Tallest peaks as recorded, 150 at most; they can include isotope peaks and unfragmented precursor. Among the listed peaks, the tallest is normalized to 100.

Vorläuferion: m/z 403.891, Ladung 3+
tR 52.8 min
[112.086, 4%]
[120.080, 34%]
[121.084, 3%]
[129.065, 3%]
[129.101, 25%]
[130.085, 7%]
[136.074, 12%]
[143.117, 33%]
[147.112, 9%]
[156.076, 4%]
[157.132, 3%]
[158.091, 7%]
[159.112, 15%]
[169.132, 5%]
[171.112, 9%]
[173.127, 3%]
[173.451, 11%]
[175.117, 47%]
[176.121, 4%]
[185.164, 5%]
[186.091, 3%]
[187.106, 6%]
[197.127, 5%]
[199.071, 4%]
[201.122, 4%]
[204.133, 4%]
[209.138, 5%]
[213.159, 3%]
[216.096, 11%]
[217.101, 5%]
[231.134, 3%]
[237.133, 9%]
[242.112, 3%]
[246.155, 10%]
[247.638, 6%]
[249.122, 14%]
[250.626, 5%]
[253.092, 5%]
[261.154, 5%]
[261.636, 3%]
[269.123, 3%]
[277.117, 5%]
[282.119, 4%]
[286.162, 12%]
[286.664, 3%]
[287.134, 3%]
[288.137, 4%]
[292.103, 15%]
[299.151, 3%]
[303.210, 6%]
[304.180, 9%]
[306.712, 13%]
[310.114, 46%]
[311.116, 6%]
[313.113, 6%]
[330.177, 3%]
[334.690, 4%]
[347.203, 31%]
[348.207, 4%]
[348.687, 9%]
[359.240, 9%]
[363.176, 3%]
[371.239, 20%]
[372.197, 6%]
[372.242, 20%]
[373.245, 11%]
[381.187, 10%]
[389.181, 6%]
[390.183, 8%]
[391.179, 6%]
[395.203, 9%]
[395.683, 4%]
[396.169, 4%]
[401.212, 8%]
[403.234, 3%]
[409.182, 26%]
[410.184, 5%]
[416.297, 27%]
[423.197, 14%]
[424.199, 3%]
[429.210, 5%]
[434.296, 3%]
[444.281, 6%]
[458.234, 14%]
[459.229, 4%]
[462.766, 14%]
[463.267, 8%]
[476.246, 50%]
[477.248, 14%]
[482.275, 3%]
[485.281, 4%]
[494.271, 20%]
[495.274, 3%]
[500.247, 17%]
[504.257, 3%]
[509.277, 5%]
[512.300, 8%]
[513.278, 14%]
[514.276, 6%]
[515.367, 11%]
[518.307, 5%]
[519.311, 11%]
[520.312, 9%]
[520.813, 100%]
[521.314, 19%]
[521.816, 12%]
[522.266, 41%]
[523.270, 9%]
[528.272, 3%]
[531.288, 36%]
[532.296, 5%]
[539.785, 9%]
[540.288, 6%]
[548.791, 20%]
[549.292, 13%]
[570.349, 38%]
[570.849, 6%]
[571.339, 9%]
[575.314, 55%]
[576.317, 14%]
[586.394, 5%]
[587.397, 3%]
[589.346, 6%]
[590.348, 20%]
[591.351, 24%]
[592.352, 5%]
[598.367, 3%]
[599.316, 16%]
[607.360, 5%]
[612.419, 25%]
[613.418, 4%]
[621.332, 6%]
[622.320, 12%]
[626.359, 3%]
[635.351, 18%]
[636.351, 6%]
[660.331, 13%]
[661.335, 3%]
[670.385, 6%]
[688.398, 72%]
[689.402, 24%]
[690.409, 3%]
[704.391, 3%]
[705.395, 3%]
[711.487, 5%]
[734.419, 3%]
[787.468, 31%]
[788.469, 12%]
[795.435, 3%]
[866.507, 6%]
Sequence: IGDHVIVETAR
Posterior probability: 0.99
Elemental formula: C52H88N16O17; Calculated monoisotopic mass: 1208.6513 Da; Share of listed intensity explained: 42%; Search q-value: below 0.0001; Order not shown by the fragments: none
Fragment matches:
imm R-NH3 112.086
a2 143.117
y1-NH3 158.091
b2 171.112
y1 175.117
y1 13C 176.121
y2 246.155
b5++ 261.636
int GDH 310.114
int GDH 13C 311.116
y3-NH3 330.177
y3 347.203
y3 13C 348.207
a4 395.203
int GDHV 409.182
int GDHV 13C 410.184
b4 423.197
b4 13C 424.199
y4-H2O 458.234
y8++ 462.766
y8++ 13C 463.267
y4 476.246
y4 13C 477.248
a5 494.271
a5 13C 495.274
b5-H2O 504.257
b5 522.266
b5 13C 523.270
y10-H2O++ 539.785
y10-H2O++ 13C 540.288
y10++ 548.791
y10++ 13C 549.292
y5 575.314
y5 13C 576.317
b6 635.351
b6 13C 636.351
y6-H2O 670.385
y6 688.398
y6 13C 689.402
y6 13C2 690.409
b7 734.419
y7 787.468
y7 13C 788.469
Likely co-fragmented peptide: TNAFPVR/2 at m/z 402.72, with b2 216.096, b3 287.134, y3 371.239, y4 518.307, y5 589.346

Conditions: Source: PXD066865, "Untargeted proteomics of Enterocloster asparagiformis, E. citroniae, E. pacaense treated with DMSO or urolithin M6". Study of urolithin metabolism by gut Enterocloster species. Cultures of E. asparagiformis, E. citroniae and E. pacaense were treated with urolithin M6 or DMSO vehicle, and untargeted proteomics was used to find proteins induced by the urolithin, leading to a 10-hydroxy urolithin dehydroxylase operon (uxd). Experimental condition: material: cell lysate; treatment: vehicle (DMSO); time: 4 h. The peptides result from digestion with trypsin. The measurements were made on Orbitrap Fusion.